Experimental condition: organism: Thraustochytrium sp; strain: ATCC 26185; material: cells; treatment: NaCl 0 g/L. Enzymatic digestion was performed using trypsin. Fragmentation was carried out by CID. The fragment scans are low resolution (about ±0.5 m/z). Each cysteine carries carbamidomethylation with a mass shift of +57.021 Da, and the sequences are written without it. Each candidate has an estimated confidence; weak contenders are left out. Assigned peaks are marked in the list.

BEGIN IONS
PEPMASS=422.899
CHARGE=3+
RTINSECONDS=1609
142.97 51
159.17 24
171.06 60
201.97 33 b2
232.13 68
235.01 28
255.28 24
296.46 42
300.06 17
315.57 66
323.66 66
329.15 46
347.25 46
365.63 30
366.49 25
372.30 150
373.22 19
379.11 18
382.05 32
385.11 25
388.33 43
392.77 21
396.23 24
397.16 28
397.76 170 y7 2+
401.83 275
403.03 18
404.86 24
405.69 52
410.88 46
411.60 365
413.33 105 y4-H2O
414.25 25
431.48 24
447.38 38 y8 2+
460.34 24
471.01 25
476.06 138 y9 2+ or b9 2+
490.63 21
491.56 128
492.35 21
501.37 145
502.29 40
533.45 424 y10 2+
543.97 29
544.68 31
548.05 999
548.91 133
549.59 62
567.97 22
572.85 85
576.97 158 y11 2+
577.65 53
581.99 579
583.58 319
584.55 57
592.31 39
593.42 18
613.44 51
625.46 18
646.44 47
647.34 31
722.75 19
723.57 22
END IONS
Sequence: NSDGVHILNIGK
P(correct): 0.99
Theoretical neutral mass: 1265.6728 Da; Share of listed intensity explained: 18%; Precursor neutral mass: 1265.675 Da; Order taken from the database: D3-G4, H6-K12